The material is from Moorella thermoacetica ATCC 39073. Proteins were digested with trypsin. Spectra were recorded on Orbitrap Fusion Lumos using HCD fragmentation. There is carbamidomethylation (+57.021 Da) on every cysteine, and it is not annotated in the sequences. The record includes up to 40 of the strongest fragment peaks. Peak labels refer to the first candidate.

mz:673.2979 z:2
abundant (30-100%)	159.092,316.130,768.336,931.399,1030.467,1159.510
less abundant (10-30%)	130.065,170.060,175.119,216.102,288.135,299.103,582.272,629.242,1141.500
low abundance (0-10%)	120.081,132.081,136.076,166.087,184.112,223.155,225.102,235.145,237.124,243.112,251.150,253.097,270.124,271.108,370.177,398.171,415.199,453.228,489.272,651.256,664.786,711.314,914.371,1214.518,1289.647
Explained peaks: 175.119 y1 +R, 453.228 y3 +MF, 582.272 y4 +E, 711.314 y5 +E, 768.336 y6 +G, 931.399 y7 +Y, 1030.467 y8 +V, 1159.510 y9 +E, 316.130 b2 +WE, 415.199 b3 +V, 914.371 y7-NH3, 1141.500 y9-H2O, 288.135 a2, 664.786 precursor-NH3²⁺, 120.081 immonium F, 136.076 immonium Y, 159.092 immonium W
Proposed sequence: WEVYGEEMFR
Match confidence: 0.99
Other candidates: none close
Modified residues: none
Elemental formula: C62H84N14O18S
Error: +0.3 ppm
Bonds covered: 8 of 9
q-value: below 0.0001